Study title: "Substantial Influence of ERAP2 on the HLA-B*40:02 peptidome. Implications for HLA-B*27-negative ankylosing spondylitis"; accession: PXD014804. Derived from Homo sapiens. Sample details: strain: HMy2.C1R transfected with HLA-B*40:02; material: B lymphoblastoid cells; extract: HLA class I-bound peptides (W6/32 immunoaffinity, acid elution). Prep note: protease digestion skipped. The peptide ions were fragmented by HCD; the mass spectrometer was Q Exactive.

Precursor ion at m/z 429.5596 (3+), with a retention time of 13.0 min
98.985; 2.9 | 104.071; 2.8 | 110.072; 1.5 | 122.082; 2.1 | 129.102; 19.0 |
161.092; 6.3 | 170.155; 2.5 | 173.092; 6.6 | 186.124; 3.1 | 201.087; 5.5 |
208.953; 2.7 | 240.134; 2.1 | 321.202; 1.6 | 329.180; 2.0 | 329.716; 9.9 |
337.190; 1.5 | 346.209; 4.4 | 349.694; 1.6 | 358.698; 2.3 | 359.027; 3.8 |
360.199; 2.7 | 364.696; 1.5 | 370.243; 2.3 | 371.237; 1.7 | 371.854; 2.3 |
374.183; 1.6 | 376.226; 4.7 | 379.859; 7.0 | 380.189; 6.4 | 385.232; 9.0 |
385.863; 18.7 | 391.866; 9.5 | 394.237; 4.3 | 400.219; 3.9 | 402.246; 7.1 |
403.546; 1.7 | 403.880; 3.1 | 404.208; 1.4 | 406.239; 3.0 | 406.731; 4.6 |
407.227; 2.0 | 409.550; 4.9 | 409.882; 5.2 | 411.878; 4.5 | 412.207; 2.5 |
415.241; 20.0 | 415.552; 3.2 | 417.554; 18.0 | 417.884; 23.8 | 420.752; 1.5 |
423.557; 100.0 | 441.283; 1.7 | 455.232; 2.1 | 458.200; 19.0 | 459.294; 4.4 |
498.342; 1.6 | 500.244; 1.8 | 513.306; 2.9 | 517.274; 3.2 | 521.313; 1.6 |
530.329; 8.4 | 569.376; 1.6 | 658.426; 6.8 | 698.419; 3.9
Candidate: REGDRRDNRL, probability 99%
Chemical formula: C49H87N23O18
Monoisotopic mass: 1285.6599 Da
Intensity explained: 38%
Bonds covered: 5 of 9
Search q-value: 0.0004
Protein's organism: Homo sapiens
Neutral mass: 1285.657 Da
Stretches of unproven order: R1-D4, R9-L10
Annotation:
98.985; 2.9 = n/a | 104.071; 2.8 = n/a | 110.072; 1.5 = n/a | 122.082; 2.1 = n/a | 129.102; 19.0 = n/a |
161.092; 6.3 = n/a | 170.155; 2.5 = n/a | 173.092; 6.6 = n/a | 186.124; 3.1 = n/a | 201.087; 5.5 = n/a |
208.953; 2.7 = n/a | 240.134; 2.1 = n/a | 321.202; 1.6 = n/a | 329.180; 2.0 = n/a | 329.716; 9.9 = n/a |
337.190; 1.5 = y5++ | 346.209; 4.4 = n/a | 349.694; 1.6 = n/a | 358.698; 2.3 = n/a | 359.027; 3.8 = n/a |
360.199; 2.7 = n/a | 364.696; 1.5 = n/a | 370.243; 2.3 = n/a | 371.237; 1.7 = n/a | 371.854; 2.3 = n/a |
374.183; 1.6 = n/a | 376.226; 4.7 = n/a | 379.859; 7.0 = n/a | 380.189; 6.4 = n/a | 385.232; 9.0 = n/a |
385.863; 18.7 = n/a | 391.866; 9.5 = n/a | 394.237; 4.3 = n/a | 400.219; 3.9 = n/a | 402.246; 7.1 = y3+ |
403.546; 1.7 = n/a | 403.880; 3.1 = n/a | 404.208; 1.4 = n/a | 406.239; 3.0 = y6-H2O++ | 406.731; 4.6 = y6-NH3++ |
407.227; 2.0 = n/a | 409.550; 4.9 = n/a | 409.882; 5.2 = n/a | 411.878; 4.5 = n/a | 412.207; 2.5 = n/a |
415.241; 20.0 = y6++ | 415.552; 3.2 = n/a | 417.554; 18.0 = n/a | 417.884; 23.8 = n/a | 420.752; 1.5 = n/a |
423.557; 100.0 = precursor-H2O+++ | 441.283; 1.7 = n/a | 455.232; 2.1 = n/a | 458.200; 19.0 = b4+ | 459.294; 4.4 = n/a |
498.342; 1.6 = n/a | 500.244; 1.8 = b8++ | 513.306; 2.9 = n/a | 517.274; 3.2 = y4+ | 521.313; 1.6 = n/a |
530.329; 8.4 = n/a | 569.376; 1.6 = n/a | 658.426; 6.8 = n/a | 698.419; 3.9 = n/a
Likely co-fragmented peptide: AEKALGKAA [z=2] - 161.09 -> y2+ | 201.09 -> b2+ | 329.18 -> b3+ | 346.21 -> y4+ | 400.22 -> b4+ | 459.29 -> y5+ | 513.31 -> b5+ | 530.33 -> y6+ | 658.43 -> y7+ | 698.42 -> b7+